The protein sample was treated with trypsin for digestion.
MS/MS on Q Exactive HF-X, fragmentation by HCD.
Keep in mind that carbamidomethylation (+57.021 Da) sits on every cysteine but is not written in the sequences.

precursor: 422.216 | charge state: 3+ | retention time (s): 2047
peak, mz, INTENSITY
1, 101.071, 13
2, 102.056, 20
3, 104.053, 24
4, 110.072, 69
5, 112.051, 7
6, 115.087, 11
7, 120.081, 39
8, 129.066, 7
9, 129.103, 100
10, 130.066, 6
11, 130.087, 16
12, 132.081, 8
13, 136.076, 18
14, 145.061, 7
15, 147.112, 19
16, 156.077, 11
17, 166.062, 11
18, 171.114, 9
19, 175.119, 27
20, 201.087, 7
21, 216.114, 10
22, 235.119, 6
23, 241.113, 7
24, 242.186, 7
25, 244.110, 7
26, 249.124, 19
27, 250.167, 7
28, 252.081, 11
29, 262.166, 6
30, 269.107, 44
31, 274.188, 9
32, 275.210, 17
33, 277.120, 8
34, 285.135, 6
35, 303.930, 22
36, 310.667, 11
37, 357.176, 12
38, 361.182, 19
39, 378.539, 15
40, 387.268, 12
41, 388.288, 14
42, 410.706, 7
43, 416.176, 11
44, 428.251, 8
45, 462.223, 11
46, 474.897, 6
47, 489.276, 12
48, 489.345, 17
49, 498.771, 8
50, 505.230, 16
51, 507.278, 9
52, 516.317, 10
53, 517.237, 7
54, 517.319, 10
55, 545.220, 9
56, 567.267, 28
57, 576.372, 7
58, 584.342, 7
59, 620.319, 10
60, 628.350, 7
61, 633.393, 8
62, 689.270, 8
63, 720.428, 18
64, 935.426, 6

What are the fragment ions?
147.112 y1 | 275.210 y2 | 388.288 y3 | 489.345 y4 | 576.372 y5 | 633.393 y6 | 720.428 y7 | 498.771 y9++ | 378.539 y10+++ | 269.107 b2 | 416.176 b3 | 545.220 b4 | 689.270 b6 | 129.103 y1-H2O | 130.087 y1-NH3 | 241.113 a2 | 102.056 Imm-E | 104.053 Imm-M | 110.072 Imm-H | 120.081 Imm-F

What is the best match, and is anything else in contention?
{"MHFESGSTLKK": "99%"}
Probable second peptide in the scan: VKAEVAAGDHPTDAEMKGER (5+, m/z 423.01): 175.119 y1 | 361.182 y3 | 428.251 b4 | 489.276 y4 | 620.319 y5 | 935.426 y8